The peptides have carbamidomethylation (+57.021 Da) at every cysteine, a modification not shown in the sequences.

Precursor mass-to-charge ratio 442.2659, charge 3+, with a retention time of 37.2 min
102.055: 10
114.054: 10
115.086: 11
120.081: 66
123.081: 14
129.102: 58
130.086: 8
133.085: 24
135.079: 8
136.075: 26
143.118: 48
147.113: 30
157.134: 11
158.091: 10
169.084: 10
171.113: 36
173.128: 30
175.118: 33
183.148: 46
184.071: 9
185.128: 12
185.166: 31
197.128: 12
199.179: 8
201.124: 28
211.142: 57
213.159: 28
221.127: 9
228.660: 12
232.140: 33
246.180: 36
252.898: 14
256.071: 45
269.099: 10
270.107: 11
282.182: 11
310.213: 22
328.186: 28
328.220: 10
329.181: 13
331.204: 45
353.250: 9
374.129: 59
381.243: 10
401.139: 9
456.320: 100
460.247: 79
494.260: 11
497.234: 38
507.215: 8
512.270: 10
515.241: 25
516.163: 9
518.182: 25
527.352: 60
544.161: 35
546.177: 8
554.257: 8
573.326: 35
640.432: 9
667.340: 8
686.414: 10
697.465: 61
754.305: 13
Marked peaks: 147.113 = y1+ +K, 246.180 = y2+ +V, 456.320 = y4+ +PL, 228.660 = y4++, 527.352 = y5+ +A, 640.432 = y6+ +L, 697.465 = y7+ +G, 329.181 = b3+ +EKA, 515.241 = b5+ +DA, 129.102 = y1-H2O+, 130.086 = y1-NH3+, 497.234 = b5-H2O+, 667.340 = b7-H2O+, 102.055 = a1+, 310.213 = internal-PLV
Proposed sequence: EKADALGLAPLVK
Confidence: 99%
Modifications: none
Elemental formula: C60H105N15O18
Theoretical neutral mass: 1323.7762 Da
Backbone bonds with an ion: 8 of 12
Protein: 3-ketoacyl-CoA thiolase (fadA, O32177)
Residues: 261-273
Neutral mass: 1323.776 Da
Order taken from the database: E1-A3, D4-A5, P10-L11

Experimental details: Sample source (organism): Bacillus subtilis. Sample conditions: strain: NCIB3610. Protein cleavage by trypsin. Acquisition was done on Q Exactive.